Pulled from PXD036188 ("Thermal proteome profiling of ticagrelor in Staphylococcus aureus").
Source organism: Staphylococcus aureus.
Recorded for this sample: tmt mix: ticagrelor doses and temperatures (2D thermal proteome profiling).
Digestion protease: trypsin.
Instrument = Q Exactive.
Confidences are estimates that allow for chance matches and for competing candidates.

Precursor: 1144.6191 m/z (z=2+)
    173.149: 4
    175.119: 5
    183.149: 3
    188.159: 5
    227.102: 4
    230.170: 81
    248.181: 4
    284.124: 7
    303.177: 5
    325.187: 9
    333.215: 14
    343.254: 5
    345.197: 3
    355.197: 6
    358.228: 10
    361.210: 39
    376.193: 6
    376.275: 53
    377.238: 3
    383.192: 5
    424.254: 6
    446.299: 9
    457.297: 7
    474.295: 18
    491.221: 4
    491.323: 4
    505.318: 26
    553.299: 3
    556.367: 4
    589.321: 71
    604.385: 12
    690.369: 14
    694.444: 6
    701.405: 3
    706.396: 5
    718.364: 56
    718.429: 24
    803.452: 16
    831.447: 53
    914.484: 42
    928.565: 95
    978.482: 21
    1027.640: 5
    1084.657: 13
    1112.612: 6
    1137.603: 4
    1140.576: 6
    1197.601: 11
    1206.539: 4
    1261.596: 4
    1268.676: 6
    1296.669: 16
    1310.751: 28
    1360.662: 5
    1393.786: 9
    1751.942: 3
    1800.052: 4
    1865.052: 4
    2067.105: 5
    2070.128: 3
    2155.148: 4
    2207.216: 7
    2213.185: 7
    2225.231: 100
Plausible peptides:
- (+229.16)-MIDELM(+15.99)PEGVPINVEK(+229.16) (confident)
Monoisotopic mass: 2287.2209 Da; Precursor mass error: +1.2 ppm; Backbone bonds with an ion: 13 of 15; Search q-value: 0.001; Protein match: Regulatory protein MsrR (msrR, Q931S1); Position in protein: 174-189; Organism: Staphylococcus aureus; Order taken from the database: P7-E8, P11-I12
Peaks accounted for:
int(PE): 227.102
cleaved tag: 230.170
int(PEG): 284.124
int(PIN): 325.187
a1: 333.215
b1: 361.210
y1: 376.275
int(PEGV): 383.192
int(VPIN): 424.254
a2: 446.299
b2: 474.295
y2: 505.318
int(PINVE): 553.299
b3: 589.321
y3: 604.385
a4: 690.369
y4-NH3: 701.405
b4: 718.364
y4: 718.429
a5: 803.452
b5: 831.447
b6-CH4SO: 914.484
y6: 928.565
b6: 978.482
y7: 1027.640
y8: 1084.657
prec-CH4SO 2+: 1112.612
b8-CH4SO: 1140.576
b9-CH4SO: 1197.601
b9: 1261.596
b10-CH4SO: 1296.669
y10: 1310.751
b10: 1360.662
y11-CH4SO: 1393.786